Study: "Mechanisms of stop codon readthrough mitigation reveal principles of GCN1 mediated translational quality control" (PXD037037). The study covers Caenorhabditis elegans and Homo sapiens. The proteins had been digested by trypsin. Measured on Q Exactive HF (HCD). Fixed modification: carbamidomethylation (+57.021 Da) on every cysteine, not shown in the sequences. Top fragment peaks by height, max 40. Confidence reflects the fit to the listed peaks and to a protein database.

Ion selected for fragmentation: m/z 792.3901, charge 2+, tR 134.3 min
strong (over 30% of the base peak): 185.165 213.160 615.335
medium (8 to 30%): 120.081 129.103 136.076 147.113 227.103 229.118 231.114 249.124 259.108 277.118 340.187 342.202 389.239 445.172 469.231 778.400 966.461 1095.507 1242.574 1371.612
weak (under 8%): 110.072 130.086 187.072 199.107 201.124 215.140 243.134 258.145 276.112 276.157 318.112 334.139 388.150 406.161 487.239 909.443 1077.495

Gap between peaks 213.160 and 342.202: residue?
The peaks are 129.042 apart, matching glutamate (E) with residue mass 129.043.

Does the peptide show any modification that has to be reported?
None.

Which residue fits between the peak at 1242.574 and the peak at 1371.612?
The separation is 129.038, consistent with glutamate (E) at residue mass 129.043.

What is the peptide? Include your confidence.
LVEFEGMYPELEK
ID confidence: almost certain

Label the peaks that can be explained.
{"a2": 185.165, "y5": 615.335, "b2": 213.160, "y8": 966.461, "Imm-Y": 136.076, "y6": 778.400, "Imm-F": 120.081, "b3": 342.202, "EF-CO internal": 249.124, "PE internal": 227.103, "EF internal": 277.118, "PEL internal": 340.187, "PELE internal": 469.231, "y3": 389.239, "y1": 147.113, "y9": 1095.507, "EF-H2O internal": 259.108, "y10": 1242.574, "VE internal": 229.118, "y1-H2O": 129.103, "y11": 1371.612, "FEG internal": 334.139, "y2-H2O": 258.145, "VE-CO internal": 201.124, "y1-NH3": 130.086, "y7": 909.443, "EG internal": 187.072, "y2": 276.157, "EFE-H2O internal": 388.150, "EL internal": 243.134, "PE-CO internal": 199.107, "EL-CO internal": 215.140, "y9-H2O": 1077.495, "EGM internal": 318.112, "EFE internal": 406.161}

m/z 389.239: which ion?
That's y3 at m/z 389.239, in other words the last 3 residues (LEK), charge 1+.

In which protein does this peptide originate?
Guanosine-3',5'-bis(diphosphate) 3'-pyrophosphohydrolase MESH1 (CELE_ZK909.3, O18307, Caenorhabditis elegans), residues 10 to 22.

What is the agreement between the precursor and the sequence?
A theoretical m/z of 792.3867 puts the error at +4.3 ppm.

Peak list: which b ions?
b2 and b3.